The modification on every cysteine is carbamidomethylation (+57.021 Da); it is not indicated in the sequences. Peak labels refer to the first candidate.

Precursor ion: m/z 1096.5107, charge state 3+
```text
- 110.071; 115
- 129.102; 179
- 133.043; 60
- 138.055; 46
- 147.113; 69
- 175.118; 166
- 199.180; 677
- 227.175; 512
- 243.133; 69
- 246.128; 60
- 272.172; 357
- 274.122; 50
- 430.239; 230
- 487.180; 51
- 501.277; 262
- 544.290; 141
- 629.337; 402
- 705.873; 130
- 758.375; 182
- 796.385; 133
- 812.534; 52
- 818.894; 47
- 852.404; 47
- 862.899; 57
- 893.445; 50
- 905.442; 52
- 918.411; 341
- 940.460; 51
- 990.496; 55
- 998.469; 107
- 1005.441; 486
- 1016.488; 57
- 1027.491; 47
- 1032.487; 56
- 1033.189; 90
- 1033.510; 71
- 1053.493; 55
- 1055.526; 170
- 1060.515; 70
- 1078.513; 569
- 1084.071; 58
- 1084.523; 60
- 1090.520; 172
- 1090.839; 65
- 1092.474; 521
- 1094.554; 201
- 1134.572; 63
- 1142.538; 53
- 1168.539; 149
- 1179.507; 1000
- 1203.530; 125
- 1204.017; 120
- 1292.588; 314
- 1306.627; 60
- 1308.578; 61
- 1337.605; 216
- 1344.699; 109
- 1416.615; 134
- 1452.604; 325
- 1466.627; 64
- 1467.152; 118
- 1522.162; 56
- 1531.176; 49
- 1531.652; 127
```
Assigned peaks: {"175.118": "y1+ +R", "272.172": "y2+ +P", "430.239": "y4+ +GT", "501.277": "y5+ +A", "629.337": "y7+ +GA", "758.375": "y8+ +E", "918.411": "y9+ +C", "1005.441": "y10+ +S", "1092.474": "y11+ +S", "1179.507": "y12+ +S", "1292.588": "y13+ +L", "1452.604": "y14+ +C", "1203.530": "y22++", "1308.578": "y24++ +PL", "1531.176": "y29++", "227.175": "b2+ +LL", "1134.572": "b11+", "998.469": "b18++", "1522.162": "y29-H2O++", "199.180": "a2+", "1090.520": "prec-H2O+++", "1090.839": "prec-NH3+++", "243.133": "internal-LE", "246.128": "internal-LC-CO", "274.122": "internal-LC", "110.071": "immonium H", "133.043": "immonium C(cam)"}
Candidates:
- LLETGTGPLHDEKDESLCLSSSCEGAAGTPR (prob. 99%)
Mods: only the fixed ones | Precursor error: +0.6 ppm | Intensity explained: 64% | Bonds covered: 16 of 30 | Residues the ladder does not order: E3-G7, P8-L9, H10-D11, E12-L17, G25-A26, G28-T29

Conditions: Sample source (organism): Homo sapiens. Which fragmentation method? HCD.